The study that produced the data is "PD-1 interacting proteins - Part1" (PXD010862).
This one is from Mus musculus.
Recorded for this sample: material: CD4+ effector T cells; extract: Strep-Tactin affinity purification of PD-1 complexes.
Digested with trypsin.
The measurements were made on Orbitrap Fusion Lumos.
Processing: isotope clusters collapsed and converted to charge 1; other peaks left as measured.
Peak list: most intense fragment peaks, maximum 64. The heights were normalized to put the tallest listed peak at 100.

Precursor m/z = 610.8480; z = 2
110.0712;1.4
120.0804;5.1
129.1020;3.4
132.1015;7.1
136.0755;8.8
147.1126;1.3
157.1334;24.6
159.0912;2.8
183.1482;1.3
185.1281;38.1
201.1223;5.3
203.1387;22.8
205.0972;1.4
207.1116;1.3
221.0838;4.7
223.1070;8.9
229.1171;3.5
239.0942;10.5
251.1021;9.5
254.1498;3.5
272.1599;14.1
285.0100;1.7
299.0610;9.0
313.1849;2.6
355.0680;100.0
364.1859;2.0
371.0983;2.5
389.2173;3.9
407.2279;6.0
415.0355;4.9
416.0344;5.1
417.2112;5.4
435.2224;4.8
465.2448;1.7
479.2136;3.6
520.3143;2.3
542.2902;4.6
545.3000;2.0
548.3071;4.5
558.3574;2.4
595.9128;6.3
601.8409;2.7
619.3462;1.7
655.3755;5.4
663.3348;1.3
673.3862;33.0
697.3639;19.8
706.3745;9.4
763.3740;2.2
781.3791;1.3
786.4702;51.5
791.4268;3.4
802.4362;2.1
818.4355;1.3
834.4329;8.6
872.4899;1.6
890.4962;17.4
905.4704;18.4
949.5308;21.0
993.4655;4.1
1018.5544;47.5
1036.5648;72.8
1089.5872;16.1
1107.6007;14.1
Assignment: LASYLDKVQAL 99%
Mods: none
Molecular formula: C56H93N13O17
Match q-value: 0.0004
Observed mass: 1219.681 Da
Termini: one end was not made by the enzyme
Order taken from the database: none
Fragment assignments: y1 at 132.1015, y2 at 203.1387, y5 at 558.3574, y6 at 673.3862, y7 at 786.4702, y8 at 949.5308, y9 at 1036.5648, y10 at 1107.6007, b2 at 185.1281, b3 at 272.1599, b4 at 435.2224, b5 at 548.3071, b6 at 663.3348, b7 at 791.4268, b8 at 890.4962, b9 at 1018.5544, b10 at 1089.5872, b10^2+ at 545.3000, y3-H2O at 313.1849, y6-H2O at 655.3755, b3-H2O at 254.1498, b4-H2O at 417.2112, b8-H2O at 872.4899, a2 at 157.1334, a4 at 407.2279, a5 at 520.3143, parent-H2O^2+ at 601.8409, int LD-CO at 201.1223, int SY-CO at 223.1070, int LD at 229.1171, int SY at 251.1021, int SYL at 364.1859, int SYLD at 479.2136, Y immonium at 136.0755